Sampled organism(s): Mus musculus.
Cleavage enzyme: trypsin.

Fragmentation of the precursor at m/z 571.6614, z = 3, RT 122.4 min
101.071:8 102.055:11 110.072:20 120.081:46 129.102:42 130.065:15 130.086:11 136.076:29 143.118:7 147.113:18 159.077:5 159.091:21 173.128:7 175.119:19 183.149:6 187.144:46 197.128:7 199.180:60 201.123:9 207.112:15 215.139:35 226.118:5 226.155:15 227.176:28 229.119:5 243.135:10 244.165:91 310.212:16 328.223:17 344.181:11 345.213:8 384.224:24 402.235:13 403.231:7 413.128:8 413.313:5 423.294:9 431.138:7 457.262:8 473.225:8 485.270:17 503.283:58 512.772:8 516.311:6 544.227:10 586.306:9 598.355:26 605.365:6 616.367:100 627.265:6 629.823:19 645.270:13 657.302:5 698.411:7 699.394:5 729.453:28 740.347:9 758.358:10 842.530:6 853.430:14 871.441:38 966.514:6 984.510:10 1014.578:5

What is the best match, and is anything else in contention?
* IITLEEGDLILTGTPK 99%

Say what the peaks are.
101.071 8 ?
102.055 11 immonium E
110.072 20 ?
120.081 46 ?
129.102 42 y1-H2O
130.065 15 ?
130.086 11 y1-NH3
136.076 29 ?
143.118 7 ?
147.113 18 y1
159.077 5 internal TG
159.091 21 ?
173.128 7 ?
175.119 19 ?
183.149 6 ?
187.144 46 internal IT-CO
197.128 7 internal IT-H2O
199.180 60 a2
201.123 9 internal DL-CO
207.112 15 ?
215.139 35 internal IT
226.118 5 ?
226.155 15 y2-H2O
227.176 28 b2
229.119 5 internal DL
243.135 10 internal LE
244.165 91 y2
310.212 16 b3-H2O
328.223 17 b3
344.181 11 internal TLE
345.213 8 y3
384.224 24 y4-H2O
402.235 13 y4
403.231 7 ?
413.128 8 ?
413.313 5 ?
423.294 9 b4-H2O
431.138 7 internal EEGD
457.262 8 internal ITLE
473.225 8 internal TLEE
485.270 17 y5-H2O
503.283 58 y5
512.772 8 ?
516.311 6 ?
544.227 10 ?
586.306 9 ?
598.355 26 y6-H2O
605.365 6 ?
616.367 100 y6
627.265 6 ?
629.823 19 ?
645.270 13 ?
657.302 5 ?
698.411 7 ?
699.394 5 b6
729.453 28 y7
740.347 9 ?
758.358 10 ?
842.530 6 y8
853.430 14 b8-H2O
871.441 38 b8
966.514 6 b9-H2O
984.510 10 ?
1014.578 5 y10

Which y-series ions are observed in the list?
y1, y2, y3, y4, y5, y6, y7, y8 and y10.